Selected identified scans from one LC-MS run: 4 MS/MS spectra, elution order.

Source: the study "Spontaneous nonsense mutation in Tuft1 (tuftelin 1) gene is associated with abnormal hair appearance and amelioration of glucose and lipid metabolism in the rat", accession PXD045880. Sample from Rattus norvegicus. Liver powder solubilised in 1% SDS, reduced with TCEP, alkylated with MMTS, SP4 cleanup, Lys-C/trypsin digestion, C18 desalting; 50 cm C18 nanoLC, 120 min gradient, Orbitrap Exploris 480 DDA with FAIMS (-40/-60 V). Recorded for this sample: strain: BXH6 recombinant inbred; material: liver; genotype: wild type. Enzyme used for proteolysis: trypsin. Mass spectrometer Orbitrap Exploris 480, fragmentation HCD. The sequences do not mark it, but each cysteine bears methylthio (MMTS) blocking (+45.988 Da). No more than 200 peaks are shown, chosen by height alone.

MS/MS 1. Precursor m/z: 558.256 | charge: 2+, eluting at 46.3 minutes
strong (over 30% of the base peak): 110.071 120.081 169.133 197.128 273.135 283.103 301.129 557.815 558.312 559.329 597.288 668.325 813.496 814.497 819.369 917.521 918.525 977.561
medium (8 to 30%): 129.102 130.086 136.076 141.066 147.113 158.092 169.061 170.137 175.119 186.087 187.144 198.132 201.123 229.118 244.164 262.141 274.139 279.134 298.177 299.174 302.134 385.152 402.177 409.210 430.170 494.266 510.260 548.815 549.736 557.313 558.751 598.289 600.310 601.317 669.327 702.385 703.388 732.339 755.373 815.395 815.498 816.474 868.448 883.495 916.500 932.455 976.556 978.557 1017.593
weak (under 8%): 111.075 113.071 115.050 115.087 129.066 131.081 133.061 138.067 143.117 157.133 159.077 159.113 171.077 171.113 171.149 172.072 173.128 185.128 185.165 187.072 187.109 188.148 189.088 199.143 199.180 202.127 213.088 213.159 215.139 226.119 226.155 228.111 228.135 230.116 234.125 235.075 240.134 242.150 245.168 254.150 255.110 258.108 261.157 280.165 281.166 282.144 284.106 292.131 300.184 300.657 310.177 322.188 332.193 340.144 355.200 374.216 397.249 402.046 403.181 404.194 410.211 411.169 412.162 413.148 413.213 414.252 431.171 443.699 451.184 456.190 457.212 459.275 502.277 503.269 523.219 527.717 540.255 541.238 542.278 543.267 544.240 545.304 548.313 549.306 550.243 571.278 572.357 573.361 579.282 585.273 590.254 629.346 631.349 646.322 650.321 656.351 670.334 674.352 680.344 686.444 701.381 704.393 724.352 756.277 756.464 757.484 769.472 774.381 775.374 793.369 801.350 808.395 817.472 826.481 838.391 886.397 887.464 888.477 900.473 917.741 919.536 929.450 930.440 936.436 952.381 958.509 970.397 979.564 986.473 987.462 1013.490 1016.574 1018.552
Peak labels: 147.113 = y1 | 262.141 = y2 | 409.210 = y3 | 510.260 = y4 | 597.288 = y5 | 668.325 = y6 | 815.395 = y7 | 929.450 = y8 | 986.473 = y9 | 187.072 = b2 | 129.102 = y1-H2O | 130.086 = y1-NH3 | 579.282 = y5-H2O | 650.321 = y6-H2O | 169.061 = b2-H2O | 283.103 = b3-H2O | 430.170 = b4-H2O | 952.381 = b9-NH3 | 159.077 = a2 | 549.736 = precursor-NH3^2 | 451.184 = internal STFD | 120.081 = imm F | 284.106 = b3-H2O isotope | 410.211 = y3 isotope | 431.171 = b4-H2O isotope | 598.289 = y5 isotope | 669.327 = y6 isotope | 670.334 = y6 2nd isotope
Putative IDs:
  EGNFASTFDK	0.99
Modified residues: none | Formula: C49H70N12O18 | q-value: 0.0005 | Protein's organism: Rattus norvegicus

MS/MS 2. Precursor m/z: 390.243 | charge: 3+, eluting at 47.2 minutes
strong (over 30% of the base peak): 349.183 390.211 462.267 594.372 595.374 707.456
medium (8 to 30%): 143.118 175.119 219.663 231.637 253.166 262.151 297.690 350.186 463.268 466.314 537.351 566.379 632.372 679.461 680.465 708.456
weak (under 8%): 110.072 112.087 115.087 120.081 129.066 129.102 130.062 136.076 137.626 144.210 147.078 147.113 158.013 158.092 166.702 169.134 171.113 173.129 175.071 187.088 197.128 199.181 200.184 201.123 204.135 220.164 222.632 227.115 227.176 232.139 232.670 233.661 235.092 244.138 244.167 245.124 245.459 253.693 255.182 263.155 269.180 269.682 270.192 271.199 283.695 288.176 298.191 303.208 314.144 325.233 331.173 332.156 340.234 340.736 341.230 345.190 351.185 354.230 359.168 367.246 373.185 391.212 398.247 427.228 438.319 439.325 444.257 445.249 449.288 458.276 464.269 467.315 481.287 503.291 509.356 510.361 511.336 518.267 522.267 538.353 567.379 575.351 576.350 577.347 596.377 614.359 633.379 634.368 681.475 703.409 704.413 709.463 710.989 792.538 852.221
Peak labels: 175.119 = y1 | 262.151 = y2 | 349.183 = y3 | 462.267 = y4 | 231.637 = y4^2 | 575.351 = y5 | 288.176 = y5^2 | 632.372 = y6 | 703.409 = y7 | 270.192 = b2 | 367.246 = b3 | 466.314 = b4 | 233.661 = b4^2 | 537.351 = b5 | 269.180 = b5^2 | 594.372 = b6 | 297.690 = b6^2 | 707.456 = b7 | 354.230 = b7^2 | 158.092 = y1-NH3 | 244.138 = y2-H2O | 245.124 = y2-NH3 | 331.173 = y3-H2O | 332.156 = y3-NH3 | 444.257 = y4-H2O | 222.632 = y4-H2O^2 | 614.359 = y6-H2O | 253.166 = b2-NH3 | 449.288 = b4-NH3 | 438.319 = a4 | 509.356 = a5 | 566.379 = a6 | 679.461 = a7 | 129.066 = internal AG | 143.118 = internal VA-CO | 147.078 = internal SS-CO | 169.134 = internal PV-CO | 171.113 = internal VA | 173.129 = internal LS-CO | 175.071 = internal SS | 197.128 = internal PV | 199.181 = internal LL-CO | 201.123 = internal LS | 227.176 = internal LL | 112.087 = imm R-NH3 | 200.184 = internal LL-CO isotope | 232.139 = y4^2 isotope | 263.155 = y2 isotope | 269.682 = b5^2 isotope | 271.199 = b2 isotope | 298.191 = b6^2 isotope | 350.186 = y3 isotope | 439.325 = a4 isotope | 463.268 = y4 isotope | 464.269 = y4 2nd isotope | 467.315 = b4 isotope | 510.361 = a5 isotope | 538.353 = b5 isotope | 567.379 = a6 isotope | 576.350 = y5 isotope | 595.374 = b6 isotope | 596.377 = b6 2nd isotope | 633.379 = y6 isotope | 680.465 = a7 isotope | 704.413 = y7 isotope | 708.456 = b7 isotope | 709.463 = b7 2nd isotope
Putative IDs:
  LRPVAGLLSSR	0.99
Modified residues: none | Formula: C51H93N17O14 | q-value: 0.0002 | Protein's organism: Rattus norvegicus

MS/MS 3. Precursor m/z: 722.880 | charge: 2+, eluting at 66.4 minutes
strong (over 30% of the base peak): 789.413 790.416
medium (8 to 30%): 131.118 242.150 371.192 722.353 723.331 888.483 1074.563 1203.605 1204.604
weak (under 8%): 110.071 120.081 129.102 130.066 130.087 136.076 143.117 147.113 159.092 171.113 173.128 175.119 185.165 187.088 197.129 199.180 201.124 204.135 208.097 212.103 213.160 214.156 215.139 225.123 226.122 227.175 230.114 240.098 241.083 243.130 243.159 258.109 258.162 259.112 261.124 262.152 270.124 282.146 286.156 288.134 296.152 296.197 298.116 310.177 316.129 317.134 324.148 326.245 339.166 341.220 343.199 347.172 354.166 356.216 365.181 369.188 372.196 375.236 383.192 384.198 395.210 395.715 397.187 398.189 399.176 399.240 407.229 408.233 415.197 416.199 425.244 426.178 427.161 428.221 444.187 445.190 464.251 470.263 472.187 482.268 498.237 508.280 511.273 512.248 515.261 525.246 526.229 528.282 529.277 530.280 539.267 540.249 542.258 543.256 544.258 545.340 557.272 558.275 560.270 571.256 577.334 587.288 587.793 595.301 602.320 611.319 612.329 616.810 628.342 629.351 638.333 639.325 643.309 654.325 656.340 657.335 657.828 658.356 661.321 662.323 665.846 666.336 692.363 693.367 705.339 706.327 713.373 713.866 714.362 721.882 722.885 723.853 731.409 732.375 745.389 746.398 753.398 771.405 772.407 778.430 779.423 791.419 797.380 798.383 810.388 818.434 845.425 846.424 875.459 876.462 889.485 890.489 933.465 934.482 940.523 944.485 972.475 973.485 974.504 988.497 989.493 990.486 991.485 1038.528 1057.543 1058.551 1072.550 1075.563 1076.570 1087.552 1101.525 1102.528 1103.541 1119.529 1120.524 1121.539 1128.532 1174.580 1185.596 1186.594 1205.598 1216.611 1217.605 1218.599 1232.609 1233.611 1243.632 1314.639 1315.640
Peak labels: 147.113 = y1 | 310.177 = y2 | 407.229 = y3 | 508.280 = y4 | 692.363 = y6 | 789.413 = y7 | 395.210 = y7^2 | 888.483 = y8 | 1074.563 = y9 | 1203.605 = y10 | 666.336 = y11^2 | 242.150 = b2 | 371.192 = b3 | 557.272 = b4 | 656.340 = b5 | 753.398 = b6 | 1038.528 = b9 | 129.102 = y1-H2O | 130.087 = y1-NH3 | 771.405 = y7-H2O | 1057.543 = y9-NH3 | 529.277 = y9-NH3^2 | 1185.596 = y10-H2O | 1314.639 = y11-NH3 | 657.335 = y11-H2O^2 | 657.828 = y11-NH3^2 | 225.123 = b2-NH3 | 354.166 = b3-NH3 | 540.249 = b4-NH3 | 638.333 = b5-H2O | 214.156 = a2 | 343.199 = a3 | 628.342 = a5 | 714.362 = precursor-NH3^2 | 197.129 = internal VP | 230.114 = internal QE-CO | 240.098 = internal QE-H2O | 258.109 = internal QE | 258.162 = internal WV-CO | 261.124 = internal PY | 282.146 = internal PPS | 286.156 = internal WV | 288.134 = internal EW-CO | 298.116 = internal EW-H2O | 316.129 = internal EW | 383.192 = internal PPST | 397.187 = internal EWV-H2O | 415.197 = internal EWV | 426.178 = internal QEW-H2O | 444.187 = internal QEW | 512.248 = internal EWVP | 543.256 = internal QEWV | 643.309 = internal PPSTPY | 136.076 = imm Y | 159.092 = imm W | 259.112 = internal QE isotope | 317.134 = internal EW isotope | 372.196 = b3 isotope | 384.198 = internal PPST isotope | 395.715 = y7^2 isotope | 398.189 = internal EWV-H2O isotope | 408.233 = y3 isotope | 416.199 = internal EWV isotope | 445.190 = internal QEW isotope | 544.258 = internal QEWV isotope | 558.275 = b4 isotope | 629.351 = a5 isotope | 693.367 = y6 isotope | 772.407 = y7-H2O isotope | 790.416 = y7 isotope | 791.419 = y7 2nd isotope | 889.485 = y8 isotope | 890.489 = y8 2nd isotope | 1058.551 = y9-NH3 isotope | 1075.563 = y9 isotope | 1076.570 = y9 2nd isotope | 1186.594 = y10-H2O isotope | 1204.604 = y10 isotope | 1205.598 = y10 2nd isotope | 1315.640 = y11-NH3 isotope
Putative IDs:
  IQEWVPPSTPYK	0.99
Modified residues: none | Formula: C69H101N15O19 | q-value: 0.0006

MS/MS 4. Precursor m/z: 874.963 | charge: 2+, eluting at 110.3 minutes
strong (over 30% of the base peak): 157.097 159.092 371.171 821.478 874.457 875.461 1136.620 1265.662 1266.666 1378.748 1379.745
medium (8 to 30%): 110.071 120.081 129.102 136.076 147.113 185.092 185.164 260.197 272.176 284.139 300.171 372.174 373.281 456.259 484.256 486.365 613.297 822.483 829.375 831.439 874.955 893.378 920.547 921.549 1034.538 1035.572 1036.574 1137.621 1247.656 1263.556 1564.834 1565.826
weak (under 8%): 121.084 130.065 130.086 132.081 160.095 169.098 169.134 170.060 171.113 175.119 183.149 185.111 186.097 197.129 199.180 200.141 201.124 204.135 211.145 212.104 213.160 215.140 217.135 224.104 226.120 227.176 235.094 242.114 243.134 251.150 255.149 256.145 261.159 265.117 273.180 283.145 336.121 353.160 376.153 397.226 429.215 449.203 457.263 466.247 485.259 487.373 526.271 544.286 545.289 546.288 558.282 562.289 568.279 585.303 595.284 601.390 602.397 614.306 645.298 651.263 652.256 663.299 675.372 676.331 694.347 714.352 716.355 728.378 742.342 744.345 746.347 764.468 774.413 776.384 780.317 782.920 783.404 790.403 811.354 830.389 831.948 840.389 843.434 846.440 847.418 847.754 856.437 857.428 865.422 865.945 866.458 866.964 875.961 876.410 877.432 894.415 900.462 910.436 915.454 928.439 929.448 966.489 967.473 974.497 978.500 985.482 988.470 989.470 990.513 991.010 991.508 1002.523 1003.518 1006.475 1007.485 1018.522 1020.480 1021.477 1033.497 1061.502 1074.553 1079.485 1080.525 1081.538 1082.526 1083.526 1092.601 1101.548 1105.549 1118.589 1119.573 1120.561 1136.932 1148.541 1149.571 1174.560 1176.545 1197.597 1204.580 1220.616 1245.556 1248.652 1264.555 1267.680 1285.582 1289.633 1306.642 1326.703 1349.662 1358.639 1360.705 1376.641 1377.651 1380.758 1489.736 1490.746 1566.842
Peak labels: 147.113 = y1 | 260.197 = y2 | 373.281 = y3 | 486.365 = y4 | 601.390 = y5 | 821.478 = y7 | 920.547 = y8 | 1035.572 = y9 | 1136.620 = y10 | 1265.662 = y11 | 1378.748 = y12 | 1564.834 = y13 | 782.920 = y13^2 | 831.439 = y14^2 | 185.092 = b2 | 371.171 = b3 | 484.256 = b4 | 613.297 = b5 | 714.352 = b6 | 829.375 = b7 | 928.439 = b8 | 1263.556 = b11 | 1376.641 = b12 | 129.102 = y1-H2O | 130.086 = y1-NH3 | 1247.656 = y11-H2O | 353.160 = b3-H2O | 466.247 = b4-H2O | 595.284 = b5-H2O | 910.436 = b8-H2O | 1358.639 = b12-H2O | 157.097 = a2 | 456.259 = a4 | 585.303 = a5 | 874.955 = precursor^2 | 199.180 = internal IL-CO | 215.140 = internal IE-CO | 227.176 = internal IL | 243.134 = internal IE | 256.145 = internal PW-CO | 272.176 = internal WI-CO | 284.139 = internal PW | 300.171 = internal WI | 336.121 = internal GYD | 397.226 = internal PWI | 429.215 = internal WIE | 449.203 = internal GYDI | 526.271 = internal PWIE | 742.342 = internal PWIETD | 136.076 = imm Y | 159.092 = imm W | 160.095 = imm W isotope | 186.097 = b2 isotope | 273.180 = internal WI-CO isotope | 372.174 = b3 isotope | 457.263 = a4 isotope | 485.259 = b4 isotope | 487.373 = y4 isotope | 602.397 = y5 isotope | 822.483 = y7 isotope | 831.948 = y14^2 isotope | 921.549 = y8 isotope | 929.448 = b8 isotope | 1036.574 = y9 isotope | 1137.621 = y10 isotope | 1248.652 = y11-H2O isotope | 1264.555 = b11 isotope | 1266.666 = y11 isotope | 1377.651 = b12 isotope | 1379.745 = y12 isotope | 1380.758 = y12 2nd isotope | 1565.826 = y13 isotope | 1566.842 = y13 2nd isotope
Putative IDs:
  SPWIETDVGYDILIK	0.99
Modified residues: none | Formula: C82H125N17O25 | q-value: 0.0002